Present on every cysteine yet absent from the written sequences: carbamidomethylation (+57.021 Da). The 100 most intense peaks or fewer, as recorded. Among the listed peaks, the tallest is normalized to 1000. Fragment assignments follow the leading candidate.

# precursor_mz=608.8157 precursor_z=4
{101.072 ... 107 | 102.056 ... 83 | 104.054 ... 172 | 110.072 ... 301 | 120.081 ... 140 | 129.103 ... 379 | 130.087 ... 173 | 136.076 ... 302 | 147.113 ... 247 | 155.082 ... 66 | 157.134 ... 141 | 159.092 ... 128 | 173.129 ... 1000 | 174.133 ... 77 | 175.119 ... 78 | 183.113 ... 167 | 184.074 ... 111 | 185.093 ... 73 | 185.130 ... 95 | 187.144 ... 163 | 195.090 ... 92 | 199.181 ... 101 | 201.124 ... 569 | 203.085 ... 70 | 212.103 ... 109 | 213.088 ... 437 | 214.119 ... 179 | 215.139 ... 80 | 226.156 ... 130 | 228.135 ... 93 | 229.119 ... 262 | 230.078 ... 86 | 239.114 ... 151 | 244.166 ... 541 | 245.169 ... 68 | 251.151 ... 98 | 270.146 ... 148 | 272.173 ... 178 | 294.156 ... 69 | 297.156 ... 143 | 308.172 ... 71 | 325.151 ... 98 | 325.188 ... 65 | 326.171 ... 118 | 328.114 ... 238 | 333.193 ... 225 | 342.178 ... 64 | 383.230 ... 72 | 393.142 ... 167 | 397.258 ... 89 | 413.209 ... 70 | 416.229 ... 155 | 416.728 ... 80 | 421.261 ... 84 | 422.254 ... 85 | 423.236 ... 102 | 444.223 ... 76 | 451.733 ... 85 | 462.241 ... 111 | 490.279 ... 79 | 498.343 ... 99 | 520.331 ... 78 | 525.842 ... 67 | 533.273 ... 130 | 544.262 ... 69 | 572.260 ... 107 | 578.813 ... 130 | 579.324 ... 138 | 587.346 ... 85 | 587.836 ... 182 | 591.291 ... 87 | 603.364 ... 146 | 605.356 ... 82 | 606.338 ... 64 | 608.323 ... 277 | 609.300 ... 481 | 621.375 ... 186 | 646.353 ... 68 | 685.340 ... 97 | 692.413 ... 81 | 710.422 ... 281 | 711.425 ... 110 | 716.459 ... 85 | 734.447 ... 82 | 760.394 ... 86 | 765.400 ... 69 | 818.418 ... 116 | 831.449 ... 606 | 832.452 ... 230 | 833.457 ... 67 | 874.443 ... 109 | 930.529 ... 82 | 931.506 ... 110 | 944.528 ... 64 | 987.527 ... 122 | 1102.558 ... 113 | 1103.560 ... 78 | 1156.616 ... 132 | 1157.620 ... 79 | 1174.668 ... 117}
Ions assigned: 102.056 Imm-E, 104.054 Imm-M, 110.072 Imm-H, 129.103 y1-18, 130.087 y1-17, 147.113 y1, 173.129 a2, 174.133 a2+i, 183.113 b2-18, 201.124 b2, 270.146 b3-18, 326.171 IDP internal, 328.114 DPD internal, 383.230 b4-18, 397.258 y3, 416.229 y7^2, 416.728 y7^2+i, 462.241 y12^3, 572.260 PEAHH internal, 578.813 y10^2, 605.356 y5, 685.340 PEAHHL internal, 831.449 y7, 832.452 y7+i, 833.457 y7+2i, 944.528 y8, 1156.616 y10, 1157.620 y10+i
Ranking:
  SLSLLSSGTMAIDPDIPEAHHLK [strong, 90%]
Modifications: none; Formula: C106H174N28O35S; Precursor error: -3.3 ppm; Explained intensity: 38%; Bond coverage: 8 of 22; Species: Neurospora crassa

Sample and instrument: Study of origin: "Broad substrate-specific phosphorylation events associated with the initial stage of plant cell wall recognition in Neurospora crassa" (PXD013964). Species of origin: Neurospora crassa. Conditions of this sample: strain: FGSC 2489; genotype: wild type; medium: Vogel's salts, pre-grown on 2% sucrose; treatment: D-xylose; dose: 2 mM; time: 2 minute. Enzymatic digestion was performed using trypsin. Tandem mass spectra were obtained on Q Exactive.